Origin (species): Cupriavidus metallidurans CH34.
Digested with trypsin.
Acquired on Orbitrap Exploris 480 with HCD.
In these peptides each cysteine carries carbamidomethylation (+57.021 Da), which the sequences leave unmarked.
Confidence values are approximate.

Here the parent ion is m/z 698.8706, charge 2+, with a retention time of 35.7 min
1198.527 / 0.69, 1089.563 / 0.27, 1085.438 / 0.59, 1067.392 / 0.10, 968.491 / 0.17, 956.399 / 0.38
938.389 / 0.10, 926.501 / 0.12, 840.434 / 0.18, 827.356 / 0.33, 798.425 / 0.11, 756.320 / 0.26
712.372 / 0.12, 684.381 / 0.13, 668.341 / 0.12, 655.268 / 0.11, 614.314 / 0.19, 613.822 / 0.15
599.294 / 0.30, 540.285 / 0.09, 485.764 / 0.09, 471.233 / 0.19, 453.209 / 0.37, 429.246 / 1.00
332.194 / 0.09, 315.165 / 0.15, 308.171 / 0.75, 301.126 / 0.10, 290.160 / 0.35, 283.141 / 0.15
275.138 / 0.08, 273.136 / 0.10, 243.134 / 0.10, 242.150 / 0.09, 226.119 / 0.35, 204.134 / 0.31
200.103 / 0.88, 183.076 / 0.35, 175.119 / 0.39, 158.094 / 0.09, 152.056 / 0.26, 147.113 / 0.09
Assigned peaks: {"y1+": 147.113, "y2+": 204.134, "y3+": 332.194, "y4+": 429.246, "y8+": 926.501, "y9+": 1089.563, "y10++": 613.822, "b3+": 308.171, "b4+": 471.233, "b5+": 599.294, "b6+": 712.372, "b7+": 840.434, "b8+": 968.491, "y3-NH3+": 315.165, "y5-NH3+": 540.285, "y6-NH3+": 668.341, "b3-H2O+": 290.160, "a6+": 684.381, "int(QP)": 226.119, "int(QI)": 242.150, "int(PQG)": 283.141}
Best candidate: GLHYQIQQPQGK, 0.99
Formula: C62H97N19O18; Precursor mass error: +0.5 ppm; Intensity explained: 48%; Cleavages seen: 10 of 11; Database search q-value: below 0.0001; Protein's organism: Cupriavidus metallidurans; Observed mass: 1395.727 Da; Residues whose order the peaks leave open: G1-L2
Probably co-isolated: AQIEEATSDYDR (2+, m/z 699.31): y1+ 175.119, b2+ 200.103, y3+ 453.209, y5+ 655.268, y6+ 756.320, y7+ 827.356, y8+ 956.399, y9+ 1085.438, y10+ 1198.527